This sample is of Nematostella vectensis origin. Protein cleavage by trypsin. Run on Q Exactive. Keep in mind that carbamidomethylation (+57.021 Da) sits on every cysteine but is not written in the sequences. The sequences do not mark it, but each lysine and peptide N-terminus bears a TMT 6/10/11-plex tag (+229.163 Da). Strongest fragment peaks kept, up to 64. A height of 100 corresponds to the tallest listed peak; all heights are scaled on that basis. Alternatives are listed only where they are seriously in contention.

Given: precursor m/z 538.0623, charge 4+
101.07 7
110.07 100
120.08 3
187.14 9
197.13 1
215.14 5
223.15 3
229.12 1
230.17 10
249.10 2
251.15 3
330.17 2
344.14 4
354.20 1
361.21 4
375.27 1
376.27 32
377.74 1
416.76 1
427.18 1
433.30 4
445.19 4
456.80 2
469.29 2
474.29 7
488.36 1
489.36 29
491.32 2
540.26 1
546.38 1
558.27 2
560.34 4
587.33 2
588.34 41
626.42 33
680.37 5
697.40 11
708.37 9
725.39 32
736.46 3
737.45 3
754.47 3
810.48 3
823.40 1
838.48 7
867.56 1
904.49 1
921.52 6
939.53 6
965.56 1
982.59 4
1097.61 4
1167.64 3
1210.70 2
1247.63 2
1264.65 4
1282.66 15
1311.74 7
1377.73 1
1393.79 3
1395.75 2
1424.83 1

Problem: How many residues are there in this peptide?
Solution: It has 14 residues.

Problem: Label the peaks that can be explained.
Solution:
376.27,y1
489.36,y2
626.42,y3
754.47,y4
377.74,y4²⁺
867.56,y5
982.59,y6
1097.61,y7
1210.70,y8
1311.74,y9
1424.83,y10
361.21,b1
474.29,b2
588.34,b3
725.39,b4
838.48,b5
939.53,b6
1167.64,b8
1282.66,b9
1395.75,b10
736.46,y4-H2O
737.45,y4-NH3
965.56,y6-NH3
708.37,b4-NH3
354.20,b4-H2O²⁺
921.52,b6-H2O
1264.65,b9-H2O
1377.73,b10-H2O
560.34,a3
697.40,a4
810.48,a5
187.14,int LT-CO
197.13,int LT-H2O
215.14,int LT
223.15,int HL-CO
229.12,int LD
251.15,int HL
330.17,int TLD
344.14,int LDD
445.19,int TLDD
101.07,imm Q
110.07,imm H
230.17,cleaved tag

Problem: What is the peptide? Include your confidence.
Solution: MLNHLTLDDLQHLK
Confidence: confident

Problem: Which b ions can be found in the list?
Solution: b1, b2, b3, b4, b5, b6, b8, b9 and b10.